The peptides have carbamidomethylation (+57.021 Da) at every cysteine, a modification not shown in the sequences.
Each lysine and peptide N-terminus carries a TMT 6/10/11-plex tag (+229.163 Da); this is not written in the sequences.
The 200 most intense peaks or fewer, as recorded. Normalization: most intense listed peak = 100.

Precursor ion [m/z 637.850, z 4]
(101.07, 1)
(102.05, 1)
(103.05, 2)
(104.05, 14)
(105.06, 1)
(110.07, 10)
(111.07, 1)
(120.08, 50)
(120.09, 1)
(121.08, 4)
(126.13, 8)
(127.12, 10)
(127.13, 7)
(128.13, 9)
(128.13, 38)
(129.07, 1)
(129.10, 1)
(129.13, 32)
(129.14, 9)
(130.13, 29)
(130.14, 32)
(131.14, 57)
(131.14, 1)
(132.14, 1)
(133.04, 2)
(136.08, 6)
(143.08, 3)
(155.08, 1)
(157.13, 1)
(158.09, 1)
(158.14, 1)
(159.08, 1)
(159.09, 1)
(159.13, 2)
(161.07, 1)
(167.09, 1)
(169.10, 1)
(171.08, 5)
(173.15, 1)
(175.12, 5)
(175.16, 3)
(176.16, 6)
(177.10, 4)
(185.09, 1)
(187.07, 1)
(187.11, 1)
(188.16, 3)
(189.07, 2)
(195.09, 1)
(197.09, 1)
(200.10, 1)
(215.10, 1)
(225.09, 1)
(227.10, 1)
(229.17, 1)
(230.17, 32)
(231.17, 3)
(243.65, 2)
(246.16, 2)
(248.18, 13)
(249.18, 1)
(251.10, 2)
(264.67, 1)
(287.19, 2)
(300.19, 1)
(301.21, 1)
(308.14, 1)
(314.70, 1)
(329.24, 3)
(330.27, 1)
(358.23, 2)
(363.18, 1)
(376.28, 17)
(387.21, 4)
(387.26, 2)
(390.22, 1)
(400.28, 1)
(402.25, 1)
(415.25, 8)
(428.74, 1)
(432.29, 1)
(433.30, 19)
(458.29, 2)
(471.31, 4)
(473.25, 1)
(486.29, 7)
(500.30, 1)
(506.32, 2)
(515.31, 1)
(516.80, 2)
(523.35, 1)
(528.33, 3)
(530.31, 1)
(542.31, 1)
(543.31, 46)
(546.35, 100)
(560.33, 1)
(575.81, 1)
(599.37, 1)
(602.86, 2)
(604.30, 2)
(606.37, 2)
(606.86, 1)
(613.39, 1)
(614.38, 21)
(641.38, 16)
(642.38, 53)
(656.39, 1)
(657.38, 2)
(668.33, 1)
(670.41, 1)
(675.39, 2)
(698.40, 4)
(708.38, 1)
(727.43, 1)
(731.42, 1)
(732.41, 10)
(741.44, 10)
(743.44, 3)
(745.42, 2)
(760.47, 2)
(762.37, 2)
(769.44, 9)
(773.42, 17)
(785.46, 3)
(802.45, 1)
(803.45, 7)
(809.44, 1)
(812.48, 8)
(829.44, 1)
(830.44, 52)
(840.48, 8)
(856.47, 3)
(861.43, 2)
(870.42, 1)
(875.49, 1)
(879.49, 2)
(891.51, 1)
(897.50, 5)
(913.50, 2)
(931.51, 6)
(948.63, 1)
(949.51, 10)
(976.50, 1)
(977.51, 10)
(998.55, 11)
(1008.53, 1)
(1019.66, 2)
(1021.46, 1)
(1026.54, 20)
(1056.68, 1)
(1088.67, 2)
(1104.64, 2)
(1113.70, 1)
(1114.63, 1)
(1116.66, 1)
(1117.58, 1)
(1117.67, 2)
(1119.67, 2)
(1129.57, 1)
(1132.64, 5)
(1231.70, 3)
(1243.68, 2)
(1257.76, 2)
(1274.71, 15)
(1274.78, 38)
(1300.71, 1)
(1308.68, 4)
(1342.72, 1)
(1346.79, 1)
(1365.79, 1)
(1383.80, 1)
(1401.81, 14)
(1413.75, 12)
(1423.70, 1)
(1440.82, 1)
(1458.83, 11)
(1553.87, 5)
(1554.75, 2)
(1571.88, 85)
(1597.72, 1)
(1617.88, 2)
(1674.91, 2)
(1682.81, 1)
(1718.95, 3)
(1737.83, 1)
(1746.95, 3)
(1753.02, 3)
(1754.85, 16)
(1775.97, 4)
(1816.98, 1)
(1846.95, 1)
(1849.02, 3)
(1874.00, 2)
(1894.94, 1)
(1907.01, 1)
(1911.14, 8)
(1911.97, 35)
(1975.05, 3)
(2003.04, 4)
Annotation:
imm. Q 101.07
imm. E 102.05
imm. M 104.05
imm. M M+1 105.06
imm. F 120.08
imm. F M+1 121.08
reporter 126.13
reporter 127.12
reporter 127.13
reporter 128.13
reporter 128.13
int AG 129.07
reporter 129.13
reporter 129.14
reporter 130.13
reporter 130.14
reporter 131.14
reporter 131.14
reporter M+1 132.14
int AA 143.08
int GE-CO 159.08
int MG-CO 161.07
int P[Oxidation]G 171.08
int GE 187.07
int MG 189.07
int QA 200.10
cleaved tag 230.17
cleaved tag M+1 231.17
b(1) 287.19
y(1) 376.28
a(2) 387.26
b(2) 415.25
y(7)-H2O++ 428.74
y(2) 433.30
a(3) 458.29
int P[Oxidation]K 471.31
b(3) 486.29
a(4) 515.31
y(3)-H2O 528.33
b(4) 543.31
y(3) 546.35
int P[Oxidation]KGA 599.37
a(5) 614.38
int P[Oxidation]GP[Oxidation]K 641.38
b(5) 642.38
y(4)-H2O 657.38
int P[Oxidation]KGAA 670.41
y(4) 675.39
int P[Oxidation]GP[Oxidation]KG 698.40
int P[Oxidation]KGAAG 727.43
y(5) 732.41
a(6) 745.42
int P[Oxidation]GP[Oxidation]KGA 769.44
b(6) 773.42
a(7) 802.45
y(6) 803.45
b(12)++ 809.44
b(13)-NH3++ 829.44
b(7) 830.44
y(7)-H2O 856.47
y(14)-H2O++ 879.49
y(8)-H2O 913.50
y(8) 931.51
a(8) 949.51
b(8) 977.51
b(10)-H2O 1129.57
y(10)-H2O 1383.80
y(10) 1401.81
y(11)-H2O 1440.82
y(11) 1458.83
y(12)-H2O 1553.87
y(12) 1571.88
b(12) 1617.88
b(13) 1674.91
y(13) 1718.95
y(14) 1775.97
b(15) 1816.98
b(16) 1874.00
y(15) 1907.01
a(17) 1975.05
b(17) 2003.04
Rank 1: GQAGVMGFP[Oxidation]GP[Oxidation]KGAAGEP[Oxidation]GK (90%)
Modified residues: oxidation on P9, oxidation on P11 and oxidation on P18
Elemental formula: C103[13C]12H185N26[15N]3O33S
Intensity explained: 71%
Cleavages seen: 18 of 19
From protein: Collagen alpha-1(I) chain (COL1A1, P02452)
Residues: 575-594
Measured neutral mass: 2547.371 Da

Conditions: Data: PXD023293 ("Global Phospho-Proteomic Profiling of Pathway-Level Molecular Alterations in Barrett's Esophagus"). Sample from Homo sapiens. Recorded for this sample: material: esophageal biopsy; multiplexed: Barrett's esophagus, paired adjacent normal and non-Barrett's control biopsies. Protease used: trypsin. The data come from Q Exactive HF-X. These are deconvoluted peaks, so an ion of higher charge, the precursor included, can appear at its 1+ m/z.